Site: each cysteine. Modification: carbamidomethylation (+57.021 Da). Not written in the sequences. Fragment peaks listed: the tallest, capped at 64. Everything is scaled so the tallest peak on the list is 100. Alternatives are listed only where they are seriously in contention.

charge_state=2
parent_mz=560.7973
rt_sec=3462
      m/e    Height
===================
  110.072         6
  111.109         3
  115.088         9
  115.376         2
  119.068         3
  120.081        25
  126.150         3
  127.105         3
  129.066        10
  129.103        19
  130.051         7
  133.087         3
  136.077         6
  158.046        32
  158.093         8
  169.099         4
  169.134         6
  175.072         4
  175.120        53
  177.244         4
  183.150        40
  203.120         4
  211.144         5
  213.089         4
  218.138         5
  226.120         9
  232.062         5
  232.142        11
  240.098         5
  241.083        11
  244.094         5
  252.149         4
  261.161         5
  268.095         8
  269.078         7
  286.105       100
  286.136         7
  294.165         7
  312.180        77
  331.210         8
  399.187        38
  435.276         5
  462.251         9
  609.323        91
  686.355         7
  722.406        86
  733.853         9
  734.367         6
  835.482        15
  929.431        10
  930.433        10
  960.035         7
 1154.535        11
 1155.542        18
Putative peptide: (ac)-DQIIFMVGR
Match probability: 99%
Could also be: none found
Modifications: acetylation on the N-terminus
Theoretical neutral mass: 1119.5747 Da
Explained intensity: 57%
Bond coverage: 8 of 8
Observed mass: 1119.580 Da
Order not shown by the fragments: none
Annotation:
b2: 286.105
y5: 609.323
y6: 722.406
y1: 175.120
b3: 399.187
b1: 158.046
imm(F): 120.081
y2: 232.142
y4: 462.251
y3: 331.210
b2-H2O: 268.095
y1-NH3: 158.093
a1: 130.051
b2-NH3: 269.078
internal-IF: 261.161

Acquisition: Sample from Homo sapiens. Protease used: trypsin. Fragmentation was carried out by HCD.